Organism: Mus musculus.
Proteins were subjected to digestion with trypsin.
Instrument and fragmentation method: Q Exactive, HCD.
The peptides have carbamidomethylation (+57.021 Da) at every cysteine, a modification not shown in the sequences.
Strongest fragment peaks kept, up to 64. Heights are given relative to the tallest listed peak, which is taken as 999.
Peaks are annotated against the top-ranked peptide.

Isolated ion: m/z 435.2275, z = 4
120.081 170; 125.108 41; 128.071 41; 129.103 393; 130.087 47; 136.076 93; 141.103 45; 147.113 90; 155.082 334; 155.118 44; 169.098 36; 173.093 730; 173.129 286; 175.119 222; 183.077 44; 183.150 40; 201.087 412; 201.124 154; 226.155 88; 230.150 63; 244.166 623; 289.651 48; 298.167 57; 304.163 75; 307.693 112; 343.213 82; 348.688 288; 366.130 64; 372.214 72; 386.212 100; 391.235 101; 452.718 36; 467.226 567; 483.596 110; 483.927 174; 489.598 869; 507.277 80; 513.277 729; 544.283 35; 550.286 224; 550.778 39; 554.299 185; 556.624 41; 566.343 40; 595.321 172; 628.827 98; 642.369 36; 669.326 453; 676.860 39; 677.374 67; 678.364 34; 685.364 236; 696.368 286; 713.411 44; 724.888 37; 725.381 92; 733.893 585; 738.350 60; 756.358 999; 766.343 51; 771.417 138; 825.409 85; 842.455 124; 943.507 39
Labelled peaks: 175.119 y1+, 304.163 y2+, 467.226 y3+, 595.321 y4+, 298.167 y4++, 696.368 y5+, 348.688 y5++, 825.409 y6+, 550.778 y8++, 628.827 y9++, 685.364 y10++, 733.893 y11++, 489.598 y11+++, 513.277 y12+++, 201.087 b2+, 289.651 y4-NH3++, 678.364 y5-H2O+, 676.860 y10-NH3++, 724.888 y11-H2O++, 725.381 y11-NH3++, 183.077 b2-H2O+, 173.093 a2+, 141.103 internal AP-CO, 169.098 internal AP, 230.150 internal TK, 642.369 internal PLRQF, 771.417 internal PLRQFE, 120.081 F immonium, 136.076 Y immonium
Sequence: AEAPLRQFETKYER
Confidence in the match: 0.99
Alternatives: none found
Modifications: none | Elemental formula: C77H120N22O24 | Intensity explained: 54% | Backbone bonds with an ion: 11 of 13 | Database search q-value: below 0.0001 | From protein: Microsomal triglyceride transfer protein large subunit (Mttp, O08601) | Residues: 832-845 | Species: Mus musculus | Precursor neutral mass: 1736.881 Da | Residues whose order the peaks leave open: A1-E2, Q7-F8